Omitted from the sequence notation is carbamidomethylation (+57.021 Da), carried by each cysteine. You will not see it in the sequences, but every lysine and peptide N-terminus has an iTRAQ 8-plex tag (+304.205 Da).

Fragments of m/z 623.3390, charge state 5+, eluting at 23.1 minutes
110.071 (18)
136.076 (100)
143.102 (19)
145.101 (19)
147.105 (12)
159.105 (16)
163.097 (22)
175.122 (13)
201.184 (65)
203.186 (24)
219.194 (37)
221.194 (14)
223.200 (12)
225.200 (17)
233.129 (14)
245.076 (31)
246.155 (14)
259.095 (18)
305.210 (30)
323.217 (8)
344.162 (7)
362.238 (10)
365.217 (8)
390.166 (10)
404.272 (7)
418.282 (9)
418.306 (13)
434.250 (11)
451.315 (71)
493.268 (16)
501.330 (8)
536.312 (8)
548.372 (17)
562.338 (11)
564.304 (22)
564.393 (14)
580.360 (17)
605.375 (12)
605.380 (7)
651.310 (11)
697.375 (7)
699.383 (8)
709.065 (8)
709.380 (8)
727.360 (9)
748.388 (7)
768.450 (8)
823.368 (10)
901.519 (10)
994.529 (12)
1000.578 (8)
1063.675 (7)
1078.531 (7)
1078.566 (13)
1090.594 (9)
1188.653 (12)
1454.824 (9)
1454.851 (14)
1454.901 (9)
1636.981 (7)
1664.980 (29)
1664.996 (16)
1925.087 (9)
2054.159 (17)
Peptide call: IDRGEFKPLPYEAYGYGPK
ID confidence: 90%
Alternative assignments: none
Modified residues: only the fixed ones; Theoretical neutral mass: 3111.7161 Da; Mass error: -18.5 ppm; Precursor neutral mass: 3111.659 Da
Peak annotations: imm(Y) 136.076; whole tag 305.210; b4-NH3²⁺ 365.217; internal-PYE 390.166; y1 451.315; y2 548.372; b13³⁺ 709.065; y4 768.450; b7 1454.851; b9 1664.996; b11 1925.087; b12 2054.159

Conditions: This one is from Arachis hypogaea. Conditions of this sample: run type: fraction series; material: shell; extract: high-pH reversed-phase peptide fraction; itraq channels: mixed treatment conditions. Proteins were digested with trypsin. Instrument for these spectra: TripleTOF 5600.